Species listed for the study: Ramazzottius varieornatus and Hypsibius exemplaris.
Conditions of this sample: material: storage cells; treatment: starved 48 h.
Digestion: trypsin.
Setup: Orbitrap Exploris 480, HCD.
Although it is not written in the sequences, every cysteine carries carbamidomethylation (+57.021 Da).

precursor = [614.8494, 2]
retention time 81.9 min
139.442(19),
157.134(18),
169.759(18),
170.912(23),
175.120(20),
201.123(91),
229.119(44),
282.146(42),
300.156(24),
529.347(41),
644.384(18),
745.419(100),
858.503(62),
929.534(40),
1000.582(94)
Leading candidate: EVAALTDIQLR
Confidence in the match: 99%
Next best: nothing close
Molecular formula: C53H93N15O18 | Precursor error: +1.6 ppm | Bonds covered: 6 of 10 | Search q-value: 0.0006 | Observed mass: 1227.684 Da | Residues the ladder does not order: E1-V2, T6-D7, I8-L10
Interpreted peaks:
* 745.419 = y6+
* 1000.582 = y9+
* 201.123 = a2+
* 858.503 = y7+
* 229.119 = b2+
* 282.146 = b3-H2O+
* 529.347 = y4+
* 929.534 = y8+
* 300.156 = b3+
* 175.120 = y1+